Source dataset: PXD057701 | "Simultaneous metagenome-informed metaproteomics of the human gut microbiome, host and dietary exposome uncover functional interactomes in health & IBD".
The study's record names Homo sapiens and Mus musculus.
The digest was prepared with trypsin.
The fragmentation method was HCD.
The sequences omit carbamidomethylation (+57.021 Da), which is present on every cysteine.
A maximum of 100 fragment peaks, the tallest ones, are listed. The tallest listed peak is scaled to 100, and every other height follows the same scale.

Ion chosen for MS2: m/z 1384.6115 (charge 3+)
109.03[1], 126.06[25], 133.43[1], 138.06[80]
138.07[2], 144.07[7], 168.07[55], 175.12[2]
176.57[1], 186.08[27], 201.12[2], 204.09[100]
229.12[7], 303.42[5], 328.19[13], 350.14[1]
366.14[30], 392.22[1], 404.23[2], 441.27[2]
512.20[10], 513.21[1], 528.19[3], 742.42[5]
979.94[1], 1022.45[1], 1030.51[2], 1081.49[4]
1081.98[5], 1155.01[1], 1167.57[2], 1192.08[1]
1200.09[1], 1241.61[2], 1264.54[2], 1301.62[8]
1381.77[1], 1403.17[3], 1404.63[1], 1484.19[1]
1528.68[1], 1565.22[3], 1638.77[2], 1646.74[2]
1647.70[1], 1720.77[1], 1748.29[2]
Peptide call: DLVIPGWNSSYHCQPQITQR, glycosylated (about 1753 Da of glycan, composition uncertain), good
Neutral mass: 4150.813 Da
Annotation:
| m/z | ion |
|---|---|
| 204.09 | HexNAc oxonium |
| 138.06 | HexNAc fragment oxonium |
| 168.07 | HexNAc-2H2O oxonium |
| 366.14 | HexHexNAc oxonium |
| 186.08 | HexNAc-H2O oxonium |
| 328.19 | b3 |
| 512.20 | HexHexNAcFuc oxonium |
| 1301.62 | Y1^2 |
| 229.12 | b2 |
| 144.07 | HexNAc fragment oxonium |
| 742.42 | y6 |
| 1565.22 | Y4^2 |
| 528.19 | Hex2HexNAc oxonium |
| 1403.17 | Y2^2 |
| 201.12 | a2 |
| 175.12 | y1 |
| 441.27 | b4 |
| 404.23 | y3 |
| 1030.51 | y8 |
| 1167.57 | y9 |
| 1484.19 | Y3^2 |
| 1200.09 | Y0^2 |
| 979.94 | y16^2 |